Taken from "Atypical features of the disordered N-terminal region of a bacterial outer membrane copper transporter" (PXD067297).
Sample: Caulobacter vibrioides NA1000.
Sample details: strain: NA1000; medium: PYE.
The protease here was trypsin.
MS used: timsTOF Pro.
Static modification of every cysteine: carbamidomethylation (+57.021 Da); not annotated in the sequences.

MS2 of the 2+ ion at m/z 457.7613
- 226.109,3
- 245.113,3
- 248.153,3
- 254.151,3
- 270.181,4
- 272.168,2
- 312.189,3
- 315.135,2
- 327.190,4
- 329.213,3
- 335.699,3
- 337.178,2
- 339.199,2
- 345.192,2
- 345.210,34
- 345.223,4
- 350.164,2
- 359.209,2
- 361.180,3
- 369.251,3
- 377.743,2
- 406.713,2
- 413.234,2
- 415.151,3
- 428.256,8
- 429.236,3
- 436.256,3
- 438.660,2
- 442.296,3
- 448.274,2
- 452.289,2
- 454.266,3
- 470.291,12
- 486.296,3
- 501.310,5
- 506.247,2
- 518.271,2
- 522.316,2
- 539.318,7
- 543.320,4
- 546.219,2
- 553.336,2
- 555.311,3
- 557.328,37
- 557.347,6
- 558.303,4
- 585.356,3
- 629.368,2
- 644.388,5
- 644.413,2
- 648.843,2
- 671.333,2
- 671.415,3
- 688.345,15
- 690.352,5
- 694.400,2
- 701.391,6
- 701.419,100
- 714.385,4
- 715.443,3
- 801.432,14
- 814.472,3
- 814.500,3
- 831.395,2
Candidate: ISEVKLPE, 95%
PTMs: none
Elemental formula: C41H71N9O14
Calculated monoisotopic mass: 913.5120 Da
Intensity explained: 18%
Cleavages seen: 5 of 7
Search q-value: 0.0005
Protein's organism: Caulobacter vibrioides
Fragment matches:
ion	m/z
b5	557.328
y7	801.432
b5-H2O	539.318
y4	486.296
b4	429.236
y2	245.113
y5	585.356